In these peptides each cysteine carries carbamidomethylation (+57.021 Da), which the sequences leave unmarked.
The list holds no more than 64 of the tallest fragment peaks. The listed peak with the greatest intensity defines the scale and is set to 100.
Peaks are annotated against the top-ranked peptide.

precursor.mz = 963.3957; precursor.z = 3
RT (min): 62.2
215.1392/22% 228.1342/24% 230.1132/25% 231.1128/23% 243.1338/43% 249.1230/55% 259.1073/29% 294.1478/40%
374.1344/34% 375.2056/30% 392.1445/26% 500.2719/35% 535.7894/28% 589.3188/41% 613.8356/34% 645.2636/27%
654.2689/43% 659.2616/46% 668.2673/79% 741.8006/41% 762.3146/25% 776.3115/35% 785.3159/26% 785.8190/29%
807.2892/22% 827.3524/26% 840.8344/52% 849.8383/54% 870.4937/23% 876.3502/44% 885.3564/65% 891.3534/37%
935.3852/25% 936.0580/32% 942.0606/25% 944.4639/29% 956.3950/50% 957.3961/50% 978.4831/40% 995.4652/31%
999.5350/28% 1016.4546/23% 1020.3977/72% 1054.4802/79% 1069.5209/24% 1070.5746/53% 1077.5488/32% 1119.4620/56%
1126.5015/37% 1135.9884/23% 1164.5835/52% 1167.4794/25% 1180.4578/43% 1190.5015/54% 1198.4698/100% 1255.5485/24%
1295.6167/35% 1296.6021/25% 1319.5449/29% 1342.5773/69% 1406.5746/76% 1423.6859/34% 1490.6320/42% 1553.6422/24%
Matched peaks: 249.1230: a2, 259.1073: b2-H2O, 294.1478: y2, 374.1344: b3-H2O, 392.1445: b3, 659.2616: b10-H2O++, 668.2673: b10++, 741.8006: b11++, 762.3146: y5, 776.3115: b12-H2O++, 785.3159: b12++, 785.8190: b12++ iso1, 807.2892: b6, 827.3524: y6-CH4SO, 840.8344: b13-H2O++, 849.8383: b13++, 876.3502: b14-H2O++, 885.3564: b14++, 891.3534: y6, 942.0606: prec-CH4SO+++, 956.3950: y7-CH4SO, 957.3961: prec-H2O+++, 1020.3977: y7, 1119.4620: y8, 1126.5015: y9-CH4SO, 1167.4794: y18++, 1180.4578: b9-H2O, 1190.5015: y9, 1198.4698: b9, 1255.5485: y10-CH4SO, 1319.5449: y10, 1342.5773: y11-CH4SO, 1406.5746: y11, 1553.6422: y12
Call: EFDYHDYLDHFSEAVEEW(diox)SYM(ox)K
Estimated confidence: 0.85
Chemical formula: C131H170N28O45S
Calculated monoisotopic mass: 2887.1596 Da
Error: +2.0 ppm
Explained intensity: 60%
Cleavages seen: 13 of 21
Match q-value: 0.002
Protein match: NAD-reducing hydrogenase HoxS subunit beta (hoxH, P22320)
Location: 265-286
Species: Cupriavidus necator

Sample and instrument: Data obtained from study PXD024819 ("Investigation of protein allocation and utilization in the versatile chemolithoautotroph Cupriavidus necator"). Sampled organism(s): Cupriavidus necator H16. Experimental condition: strain: H16 (DSM 428); genome: GCA_000009285.2; material: whole cells; setting: chemostat steady state; medium: minimal medium, ammonium limitation (fructose carbon source); dilution rate: 0.20 per hour. The peptides come from proteins digested with trypsin. Instrument: Q Exactive HF; fragmentation: HCD.